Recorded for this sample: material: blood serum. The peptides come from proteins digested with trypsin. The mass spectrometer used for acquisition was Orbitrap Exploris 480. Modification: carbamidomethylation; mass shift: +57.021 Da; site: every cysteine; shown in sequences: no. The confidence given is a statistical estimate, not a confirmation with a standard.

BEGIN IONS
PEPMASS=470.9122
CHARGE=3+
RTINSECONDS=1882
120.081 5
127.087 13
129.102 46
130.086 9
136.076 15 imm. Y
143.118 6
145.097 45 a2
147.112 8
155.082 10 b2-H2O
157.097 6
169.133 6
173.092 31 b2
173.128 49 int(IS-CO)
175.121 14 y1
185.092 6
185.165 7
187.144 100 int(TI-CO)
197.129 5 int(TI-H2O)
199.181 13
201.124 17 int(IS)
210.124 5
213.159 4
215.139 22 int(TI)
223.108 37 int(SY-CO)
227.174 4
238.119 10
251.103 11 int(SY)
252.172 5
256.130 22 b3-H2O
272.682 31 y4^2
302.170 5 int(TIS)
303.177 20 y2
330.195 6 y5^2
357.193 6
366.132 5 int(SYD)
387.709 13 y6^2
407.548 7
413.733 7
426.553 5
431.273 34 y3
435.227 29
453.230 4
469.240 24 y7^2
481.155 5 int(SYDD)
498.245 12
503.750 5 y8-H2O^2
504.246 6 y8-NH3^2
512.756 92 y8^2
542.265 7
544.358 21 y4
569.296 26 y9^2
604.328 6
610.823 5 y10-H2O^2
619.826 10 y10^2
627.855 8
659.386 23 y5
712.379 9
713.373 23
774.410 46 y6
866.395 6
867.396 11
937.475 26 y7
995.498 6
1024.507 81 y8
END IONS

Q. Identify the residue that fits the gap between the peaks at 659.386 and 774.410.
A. Between the peaks lies a gap of 115.024, matching aspartate (D), for which the residue mass is 115.027.

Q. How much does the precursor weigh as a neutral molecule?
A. 1409.715 Da, where the mass equals 3 times (m/z − 1.00728).

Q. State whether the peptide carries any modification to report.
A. No modification to report.

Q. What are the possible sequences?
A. ATTISYDDIKQR (0.99)

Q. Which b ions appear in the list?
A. b2.